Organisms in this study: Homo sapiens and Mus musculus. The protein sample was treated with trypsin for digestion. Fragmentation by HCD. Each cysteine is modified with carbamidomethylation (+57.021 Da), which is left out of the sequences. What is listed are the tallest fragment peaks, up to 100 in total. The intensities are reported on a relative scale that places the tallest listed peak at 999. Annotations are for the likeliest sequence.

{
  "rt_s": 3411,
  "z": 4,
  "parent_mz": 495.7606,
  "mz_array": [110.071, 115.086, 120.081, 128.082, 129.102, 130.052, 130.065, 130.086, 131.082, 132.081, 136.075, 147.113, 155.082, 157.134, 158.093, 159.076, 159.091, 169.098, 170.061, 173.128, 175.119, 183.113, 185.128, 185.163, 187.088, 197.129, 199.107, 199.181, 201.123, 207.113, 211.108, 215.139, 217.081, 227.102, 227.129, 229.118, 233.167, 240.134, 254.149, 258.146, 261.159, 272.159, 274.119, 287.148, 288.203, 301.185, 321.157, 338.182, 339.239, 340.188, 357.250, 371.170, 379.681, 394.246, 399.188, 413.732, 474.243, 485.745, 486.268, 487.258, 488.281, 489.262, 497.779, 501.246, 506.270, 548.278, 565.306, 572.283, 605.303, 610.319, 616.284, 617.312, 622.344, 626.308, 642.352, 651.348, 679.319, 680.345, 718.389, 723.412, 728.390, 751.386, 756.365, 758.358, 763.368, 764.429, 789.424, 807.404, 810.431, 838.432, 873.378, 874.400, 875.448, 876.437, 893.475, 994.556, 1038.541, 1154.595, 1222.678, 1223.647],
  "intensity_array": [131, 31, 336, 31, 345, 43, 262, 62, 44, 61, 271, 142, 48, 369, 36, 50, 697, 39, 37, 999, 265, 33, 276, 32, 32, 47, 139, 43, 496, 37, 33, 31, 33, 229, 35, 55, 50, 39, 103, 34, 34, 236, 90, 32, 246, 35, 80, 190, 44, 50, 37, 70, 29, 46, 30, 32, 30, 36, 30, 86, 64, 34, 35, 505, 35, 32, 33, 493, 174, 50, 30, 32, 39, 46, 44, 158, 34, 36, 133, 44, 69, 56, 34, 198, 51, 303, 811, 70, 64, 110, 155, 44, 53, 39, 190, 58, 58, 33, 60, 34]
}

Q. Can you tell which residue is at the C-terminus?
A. R, arginine.

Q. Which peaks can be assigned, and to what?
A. y1 175.119, y2 338.182, y3 501.246, y4 572.283, y5 758.358, y5^2 379.681, y6 873.378, y10^2 626.308, b2 185.128, b3 272.159, b8^2 413.732, b10 994.556, b10^2 497.779, b12 1222.678, y1-NH3 158.093, y2-NH3 321.157, y5-NH3^2 371.170, y10-H2O^2 617.312, b3-H2O 254.149, b10-NH3^2 489.262, a2 157.134, KPPA internal 394.246, imm. Y 136.075, imm. W 159.091

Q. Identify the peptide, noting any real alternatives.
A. LASLSEKPPAIDWAYYR, 99%

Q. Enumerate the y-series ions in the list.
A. y1, y2, y3, y4, y5, y6 and y10.

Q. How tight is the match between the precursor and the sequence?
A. Expected m/z 495.7611; deviation -1.0 ppm.

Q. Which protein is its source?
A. ATP synthase peripheral stalk subunit d, mitochondrial (Atp5pd, Q9DCX2, Mus musculus), residues 42 to 58.